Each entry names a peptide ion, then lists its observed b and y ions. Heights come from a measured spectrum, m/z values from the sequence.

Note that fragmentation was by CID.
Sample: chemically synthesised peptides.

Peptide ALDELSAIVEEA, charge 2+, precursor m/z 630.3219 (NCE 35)
219.10 9 y2
300.16 4 b3
348.14 15 y3
429.20 9 b4
447.21 73 y4
542.28 53 b5
560.29 34 y5
700.35 27 b7
718.36 34 y7
813.44 100 b8
831.45 7 y8
912.50 43 b9
960.49 2 y9
1041.55 20 b10
1170.59 3 b11

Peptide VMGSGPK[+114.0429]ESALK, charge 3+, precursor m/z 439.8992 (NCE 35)
231.12 6 b2
418.27 2 y4
443.75 1 y7++
472.26 7 y8++
515.78 3 y9++
544.29 100 y10++
547.31 4 y5
609.81 22 y11++

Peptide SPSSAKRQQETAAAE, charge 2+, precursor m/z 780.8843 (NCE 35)
290.13 1 y3
357.70 2 b7++
430.19 10 b5
550.28 4 b10++
558.29 5 b6
566.29 2 y10++
591.26 2 y6
600.80 11 b11++
601.81 1 y11++
636.32 42 b12++
645.33 8 y12++
671.84 97 b13++
688.84 19 y13++
707.36 100 b14++
714.39 13 b7
737.37 4 y14++
842.45 15 b8
970.51 6 b9
1003.48 15 y9
1099.55 14 b10
1131.58 4 y10
1271.63 4 b12
1342.67 3 b13
1413.71 2 b14